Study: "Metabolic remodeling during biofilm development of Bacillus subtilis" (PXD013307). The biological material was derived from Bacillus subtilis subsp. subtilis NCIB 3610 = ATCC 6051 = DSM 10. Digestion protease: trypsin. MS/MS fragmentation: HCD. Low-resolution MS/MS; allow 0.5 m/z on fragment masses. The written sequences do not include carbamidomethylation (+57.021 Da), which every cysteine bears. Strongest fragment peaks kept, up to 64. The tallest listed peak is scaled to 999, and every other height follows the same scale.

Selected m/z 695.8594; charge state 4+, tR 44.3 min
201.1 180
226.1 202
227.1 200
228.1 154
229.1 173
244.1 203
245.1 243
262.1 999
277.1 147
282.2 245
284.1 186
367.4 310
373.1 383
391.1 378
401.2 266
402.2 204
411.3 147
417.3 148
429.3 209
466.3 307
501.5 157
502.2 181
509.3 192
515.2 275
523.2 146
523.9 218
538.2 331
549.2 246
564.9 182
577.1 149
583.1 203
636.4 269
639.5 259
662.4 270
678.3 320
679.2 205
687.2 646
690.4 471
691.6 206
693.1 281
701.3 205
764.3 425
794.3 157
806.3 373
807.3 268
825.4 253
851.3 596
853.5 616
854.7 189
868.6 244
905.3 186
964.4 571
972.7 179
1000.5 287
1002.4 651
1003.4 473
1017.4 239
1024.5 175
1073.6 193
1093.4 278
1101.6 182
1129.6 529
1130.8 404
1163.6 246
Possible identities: {"M[+15.9949]PAHLLDHNPELWHAPVGAYLVQR": "firm, 99%"}
PTMs: oxidation on M1; Molecular formula: C127H190N36O33S; Error: +2.5 ppm; Intensity explained: 24%; Cleavages seen: 11 of 23; Measured neutral mass: 2779.408 Da; Order not fixed by the main ion series: M1-P2, A3-D7, H8-N9, P10-E11, W13-H14, G18-A19, L21-R24
Fragment ions: 1002.4 is y9+, 1003.4 is y9+ isotope, 806.3 is y7+, 678.3 is y5+, 466.3 is b8++ or y12+++, 693.1 is b12++, 515.2 is y4+, 636.4 is b11++, 868.6 is y15++, 245.1 is b2+, 1017.4 is a9+, 1073.6 is y10+, 905.3 is y8+, 794.3 is b7+, 523.2 is b9++